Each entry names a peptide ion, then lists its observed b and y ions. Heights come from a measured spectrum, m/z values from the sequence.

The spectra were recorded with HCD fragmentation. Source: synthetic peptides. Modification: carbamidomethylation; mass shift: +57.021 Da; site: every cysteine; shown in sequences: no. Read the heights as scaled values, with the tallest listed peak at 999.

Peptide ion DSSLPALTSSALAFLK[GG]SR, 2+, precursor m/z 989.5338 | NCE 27
203.066   10 = b2
262.151   70 = y2
290.098   120 = b3
403.182   60 = b4
500.235   20 = b5
504.289   100 = y3
571.272   60 = b6
617.373   90 = y4
684.356   80 = b7
704.401   20 = y12²⁺
764.441   160 = y5
785.404   50 = b8
788.446   999 = y14²⁺
835.478   210 = y6
844.988   70 = y15²⁺
872.436   10 = b9
888.504   20 = y16²⁺
932.020   10 = y17²⁺
948.562   160 = y7
1019.600   120 = y8
1030.505   10 = b11
1106.632   140 = y9
1143.589   20 = b12
1193.664   250 = y10
1214.626   20 = b13
1294.711   410 = y11
1407.795   110 = y12
1478.833   60 = y13
1575.885   490 = y14

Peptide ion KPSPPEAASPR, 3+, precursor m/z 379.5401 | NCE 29
157.097   220 = b3²⁺
175.119   280 = y1
205.624   40 = b4²⁺
226.155   430 = b2
254.150   40 = b5²⁺
272.172   300 = y2
313.187   190 = b3
359.204   579 = y3
410.240   869 = b4
430.241   769 = y4
501.278   999 = y5
630.321   250 = y6
636.335   390 = b6
707.372   140 = b7
727.373   90 = y7

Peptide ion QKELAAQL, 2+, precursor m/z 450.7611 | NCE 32
132.102   999 = y1
257.161   71 = b2
260.160   200 = y2
285.666   71 = b5²⁺
321.184   165 = b6²⁺
331.198   59 = y3
385.214   212 = b7²⁺
386.203   247 = b3
402.235   47 = y4
499.287   94 = b4
570.325   329 = b5
641.362   411 = b6
769.420   153 = b7
772.456   35 = y7